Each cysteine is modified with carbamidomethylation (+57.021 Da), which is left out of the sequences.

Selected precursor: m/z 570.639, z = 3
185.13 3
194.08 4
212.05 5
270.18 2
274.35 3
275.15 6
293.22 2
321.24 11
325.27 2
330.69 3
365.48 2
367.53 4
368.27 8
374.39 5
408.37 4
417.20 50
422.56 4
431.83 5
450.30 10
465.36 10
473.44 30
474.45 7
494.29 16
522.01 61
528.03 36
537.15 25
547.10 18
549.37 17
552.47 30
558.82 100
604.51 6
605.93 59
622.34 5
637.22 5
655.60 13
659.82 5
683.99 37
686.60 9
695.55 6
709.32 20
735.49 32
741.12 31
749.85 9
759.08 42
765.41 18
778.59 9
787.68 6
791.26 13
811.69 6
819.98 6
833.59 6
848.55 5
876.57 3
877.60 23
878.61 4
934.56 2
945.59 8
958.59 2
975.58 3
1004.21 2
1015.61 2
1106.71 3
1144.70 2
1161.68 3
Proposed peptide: AGTNGVHGAPLGEVER(+10)K(+8)
Estimated confidence: 99%
Elemental formula: C59[13C]12H118N18[15N]6O24 | Bonds covered: 14 of 16 | Taxon: Staphylococcus aureus | Observed mass: 1708.895 Da
Assigned peaks: 212.05 = b3-H2O | 321.24 = y2 | 368.27 = y6^2+ | 431.83 = b10^2+ | 450.30 = y3 | 473.44 = y8^2+ | 494.29 = y14^3+ | 528.03 = y15^3+ | 537.15 = y10^2+ | 547.10 = y16^3+ | 549.37 = y4 | 605.93 = y11^2+ | 637.22 = b7 | 655.60 = y12^2+ | 683.99 = y13^2+ | 686.60 = b15-H2O^2+ | 695.55 = b15^2+ | 735.49 = y6 | 741.12 = y14^2+ | 765.41 = b9 | 778.59 = b16^2+ | 791.26 = y15^2+ | 819.98 = y16^2+ | 848.55 = y7 | 945.59 = y8 | 975.58 = b11 | 1161.68 = b13

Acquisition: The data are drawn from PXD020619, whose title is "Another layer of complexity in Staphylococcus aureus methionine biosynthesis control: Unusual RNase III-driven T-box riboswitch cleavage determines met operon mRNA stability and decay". Species: Staphylococcus aureus subsp. aureus str. Newman. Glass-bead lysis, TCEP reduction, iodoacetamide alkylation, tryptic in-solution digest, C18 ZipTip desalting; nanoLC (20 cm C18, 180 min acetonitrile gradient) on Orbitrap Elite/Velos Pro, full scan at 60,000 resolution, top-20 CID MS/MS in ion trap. Conditions of this sample: strain: Newman; material: cells; medium: chemically defined medium without methionine; treatment: methionine addition after methionine deprivation; dose: 10 mM methionine. Digestion was done with trypsin. The fragment scans are low resolution (about ±0.5 m/z).